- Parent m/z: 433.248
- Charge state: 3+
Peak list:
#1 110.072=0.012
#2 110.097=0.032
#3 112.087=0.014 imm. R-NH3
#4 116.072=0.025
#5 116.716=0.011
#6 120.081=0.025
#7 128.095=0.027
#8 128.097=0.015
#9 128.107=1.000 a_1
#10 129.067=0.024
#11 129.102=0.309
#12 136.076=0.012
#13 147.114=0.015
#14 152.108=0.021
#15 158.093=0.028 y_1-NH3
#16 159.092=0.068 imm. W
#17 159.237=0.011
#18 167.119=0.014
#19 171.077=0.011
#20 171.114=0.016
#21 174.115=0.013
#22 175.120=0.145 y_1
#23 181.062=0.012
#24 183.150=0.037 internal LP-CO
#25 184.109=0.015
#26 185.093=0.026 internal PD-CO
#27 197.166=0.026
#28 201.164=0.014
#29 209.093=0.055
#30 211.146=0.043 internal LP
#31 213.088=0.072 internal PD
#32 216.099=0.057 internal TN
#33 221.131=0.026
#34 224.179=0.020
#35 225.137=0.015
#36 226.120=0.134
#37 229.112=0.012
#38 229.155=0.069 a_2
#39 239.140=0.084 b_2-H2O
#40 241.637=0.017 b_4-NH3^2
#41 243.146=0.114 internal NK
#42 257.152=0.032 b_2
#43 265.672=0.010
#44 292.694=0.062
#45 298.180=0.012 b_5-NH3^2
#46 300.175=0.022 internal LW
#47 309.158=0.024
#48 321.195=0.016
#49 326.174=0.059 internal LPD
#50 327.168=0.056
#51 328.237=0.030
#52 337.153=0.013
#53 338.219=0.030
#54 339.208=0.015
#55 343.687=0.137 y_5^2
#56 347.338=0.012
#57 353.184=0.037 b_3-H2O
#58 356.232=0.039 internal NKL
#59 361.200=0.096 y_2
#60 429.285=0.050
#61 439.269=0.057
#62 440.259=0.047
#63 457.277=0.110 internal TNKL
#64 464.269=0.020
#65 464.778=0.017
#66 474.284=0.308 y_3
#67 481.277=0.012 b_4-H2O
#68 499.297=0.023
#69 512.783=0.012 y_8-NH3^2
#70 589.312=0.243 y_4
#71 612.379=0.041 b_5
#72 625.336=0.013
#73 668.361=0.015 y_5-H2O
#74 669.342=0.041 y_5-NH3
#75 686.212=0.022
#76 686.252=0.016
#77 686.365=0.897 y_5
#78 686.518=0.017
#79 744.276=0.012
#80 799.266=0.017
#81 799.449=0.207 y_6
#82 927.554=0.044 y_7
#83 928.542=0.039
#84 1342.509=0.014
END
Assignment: [+42.0106]-LTNKLPDLWR 90%
Monoisotopic mass: 1296.7190 Da | Matched intensity: 73% | Backbone bonds with an ion: 8 of 9 | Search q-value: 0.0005 | Protein match: Laminin subunit alpha-3 (LAMA3, Q16787) | Measured neutral mass: 1296.722 Da | Order taken from the database: L1-T2

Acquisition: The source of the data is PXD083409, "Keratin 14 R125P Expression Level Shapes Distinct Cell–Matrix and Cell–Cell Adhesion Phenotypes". Organism of origin: Homo sapiens. Sample conditions: material: integrin adhesion complexes from keratinocytes; time: 72 h culture; extract: DTBP-crosslinked integrin adhesion complex isolation, in-gel trypsin digestion. Protease used: trypsin. Acquired on Q Exactive HF.